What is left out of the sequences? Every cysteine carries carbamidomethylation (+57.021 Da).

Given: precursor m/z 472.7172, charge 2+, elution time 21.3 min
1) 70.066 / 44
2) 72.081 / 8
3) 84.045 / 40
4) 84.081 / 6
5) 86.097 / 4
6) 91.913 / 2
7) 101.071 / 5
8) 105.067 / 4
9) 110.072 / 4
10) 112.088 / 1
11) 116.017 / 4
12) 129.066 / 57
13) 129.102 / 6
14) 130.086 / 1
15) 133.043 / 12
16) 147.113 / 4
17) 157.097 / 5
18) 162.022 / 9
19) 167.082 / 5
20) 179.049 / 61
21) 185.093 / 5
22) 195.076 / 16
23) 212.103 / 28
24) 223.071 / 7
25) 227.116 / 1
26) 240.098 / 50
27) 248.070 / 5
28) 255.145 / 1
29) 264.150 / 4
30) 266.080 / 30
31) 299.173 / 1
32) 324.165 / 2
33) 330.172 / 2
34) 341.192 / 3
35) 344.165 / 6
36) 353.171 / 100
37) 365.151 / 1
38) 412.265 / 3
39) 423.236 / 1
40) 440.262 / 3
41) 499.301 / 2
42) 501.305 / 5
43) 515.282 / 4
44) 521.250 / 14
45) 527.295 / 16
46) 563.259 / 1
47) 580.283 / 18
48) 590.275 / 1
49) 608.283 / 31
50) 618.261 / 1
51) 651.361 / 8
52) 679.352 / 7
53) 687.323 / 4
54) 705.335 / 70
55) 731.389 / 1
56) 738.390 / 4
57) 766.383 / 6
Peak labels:
y1: 179.05
y2: 266.08
y3: 365.15
y4: 521.25
y5: 608.28
y6: 705.34
y6^2: 353.17
b2: 240.10
b5: 580.28
b6: 679.35
b7: 766.38
y2-H2O: 248.07
y5-H2O: 590.28
y6-H2O: 687.32
y6-H2O^2: 344.17
b2-NH3: 223.07
b5-NH3: 563.26
a1: 84.05
a2: 212.10
a6: 651.36
a7: 738.39
int. PS-CO: 157.10
int. PS-H2O: 167.08
int. PS: 185.09
int. PSR: 341.19
int. PSRV: 440.26
int. PSRVS: 527.30
Imm-P: 70.07
Imm-V: 72.08
Imm-Q: 101.07
Imm-R-NH3: 112.09
Imm-C(cam): 133.04
Candidate sequences: {"(pyro)-QQPSRVSC": "firm"}
Mods: cyclisation to pyroglutamate on the N-terminus
Elemental formula: C37H61N13O14S
Error: +1.8 ppm
Matched intensity: 81%
From protein: Cbp/p300-interacting transactivator 2 (CITED2, Q99967)
Location: 263-270
Species: Homo sapiens
Observed mass: 943.420 Da

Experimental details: Species sampled: Homo sapiens. The sample: strain: U2OS; extract: His10-SUMO-2 conjugate purification (denaturing). Ion dissociation was performed by HCD.